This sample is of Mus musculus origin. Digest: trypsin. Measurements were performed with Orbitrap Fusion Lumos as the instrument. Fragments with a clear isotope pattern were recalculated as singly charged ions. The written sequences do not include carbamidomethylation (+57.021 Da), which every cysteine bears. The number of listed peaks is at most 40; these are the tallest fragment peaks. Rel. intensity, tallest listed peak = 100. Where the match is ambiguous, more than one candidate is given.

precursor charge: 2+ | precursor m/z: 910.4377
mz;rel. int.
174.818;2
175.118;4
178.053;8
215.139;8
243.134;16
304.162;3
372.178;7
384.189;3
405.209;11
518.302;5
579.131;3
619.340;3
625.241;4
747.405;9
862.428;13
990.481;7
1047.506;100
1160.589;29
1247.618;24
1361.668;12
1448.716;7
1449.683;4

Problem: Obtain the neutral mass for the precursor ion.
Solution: 1818.861 Da; that is (m/z − 1.00728) times 2.

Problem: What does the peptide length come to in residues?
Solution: 16 residues in total.

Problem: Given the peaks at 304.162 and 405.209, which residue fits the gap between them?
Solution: Measured gap 101.047 versus residue mass 101.048: a match to threonine (T).

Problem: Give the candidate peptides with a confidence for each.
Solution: {"LEESNSIGQDQTLTER": 0.99}

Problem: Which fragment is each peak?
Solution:
y1	175.12
a2	215.14
b2	243.13
y2	304.16
b3	372.18
y3	405.21
y5	619.34
y6	747.41
y7	862.43
y8	990.48
y9	1047.51
y10	1160.59
y11	1247.62
y12	1361.67
y13	1448.72

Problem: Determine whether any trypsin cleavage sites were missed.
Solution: No.